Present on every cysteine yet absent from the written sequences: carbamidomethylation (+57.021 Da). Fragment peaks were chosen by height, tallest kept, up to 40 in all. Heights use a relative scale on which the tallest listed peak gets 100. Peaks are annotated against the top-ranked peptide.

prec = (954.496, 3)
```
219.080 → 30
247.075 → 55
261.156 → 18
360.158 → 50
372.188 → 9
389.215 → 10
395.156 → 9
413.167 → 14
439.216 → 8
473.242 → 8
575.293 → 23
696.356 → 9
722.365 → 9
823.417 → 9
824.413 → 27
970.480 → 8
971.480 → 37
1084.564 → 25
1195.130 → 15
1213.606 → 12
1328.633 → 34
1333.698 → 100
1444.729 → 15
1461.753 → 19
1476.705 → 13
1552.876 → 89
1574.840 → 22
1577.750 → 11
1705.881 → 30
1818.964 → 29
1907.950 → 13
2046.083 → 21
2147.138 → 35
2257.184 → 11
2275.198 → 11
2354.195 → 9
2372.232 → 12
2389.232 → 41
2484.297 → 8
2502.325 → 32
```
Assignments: 439.216 is y3 +YEK, 696.356 is y5 +KE, 1333.698 is y11, 1461.753 is y12 +Q, 1574.840 is y13 +L, 1705.881 is y14 +M, 1818.964 is y15 +L, 2046.083 is y17 +NL, 2147.138 is y18 +T, 2275.198 is y19 +Q, 2389.232 is y20 +N, 1195.130 is y20^2+, 2502.325 is y21 +L, 247.075 is b2 +DM, 360.158 is b3 +L, 473.242 is b4 +L, 1444.729 is y12-NH3, 2257.184 is y19-H2O, 2372.232 is y20-NH3, 2484.297 is y21-H2O, 219.080 is a2
Shortlist:
  DMLLNQTNLLMLQPLQEVAKEYEK (prob. 99%)
Elemental formula: C126H209N31O40S2
Calculated mass: 2860.4715 Da
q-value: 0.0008
Source protein: Uncharacterized protein (NEMVEDRAFT_v1g204606, A7RZU7)
Neutral mass: 2860.466 Da
Order not shown by the fragments: D1-M2, N8-L9, P14-A19, K20-E21, Y22-K24

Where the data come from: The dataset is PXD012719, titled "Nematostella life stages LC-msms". Sampled organism(s): Nematostella vectensis. The digesting enzyme was trypsin. Instrument for these spectra: Q Exactive. Fragments with a clear isotope pattern were recalculated as singly charged ions.